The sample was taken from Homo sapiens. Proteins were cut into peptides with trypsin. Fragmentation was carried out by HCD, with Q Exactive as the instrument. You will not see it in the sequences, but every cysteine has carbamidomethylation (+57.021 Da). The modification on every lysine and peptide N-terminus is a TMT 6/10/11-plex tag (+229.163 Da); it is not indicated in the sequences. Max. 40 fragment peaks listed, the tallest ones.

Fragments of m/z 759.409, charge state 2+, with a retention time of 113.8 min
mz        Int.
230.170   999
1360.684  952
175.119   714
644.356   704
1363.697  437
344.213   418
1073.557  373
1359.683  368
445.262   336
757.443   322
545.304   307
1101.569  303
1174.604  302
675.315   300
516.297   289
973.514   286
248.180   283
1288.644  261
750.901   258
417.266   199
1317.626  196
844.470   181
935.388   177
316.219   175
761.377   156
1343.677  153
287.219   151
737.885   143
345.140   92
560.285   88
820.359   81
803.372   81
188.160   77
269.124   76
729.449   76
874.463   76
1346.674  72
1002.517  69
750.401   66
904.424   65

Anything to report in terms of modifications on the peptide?
No reportable modification.

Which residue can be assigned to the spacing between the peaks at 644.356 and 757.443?
The gap comes to 113.087. The residue that fits is leucine or isoleucine (L/I), residue mass 113.084.

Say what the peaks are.
175.119: y1+; 230.170: tag ion; 316.219: a1+; 344.213: b1+; 345.140: internal SEQ; 417.266: a2+; 445.262: b2+; 516.297: b3+; 545.304: y4+; 644.356: b4+; 729.449: a5+; 750.401: prec-H2O++; 750.901: prec-NH3++; 757.443: b5+; 761.377: y6+; 844.470: b6+; 874.463: y7+; 973.514: b7+; 1002.517: y8+; 1073.557: y9+; 1101.569: b8+; 1174.604: y10+

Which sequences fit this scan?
{"NTAQLSEQLER": "secure"}

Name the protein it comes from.
Golgin-45 (BLZF1, Q9H2G9), residues 197 to 207.

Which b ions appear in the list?
b1, b2, b3, b4, b5, b6, b7 and b8.

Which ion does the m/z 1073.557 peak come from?
The ion at m/z 1073.557 is y9+, corresponding to the last 9 residues (AQLSEQLER), charge 1+.

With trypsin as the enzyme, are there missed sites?
Missed sites: 0.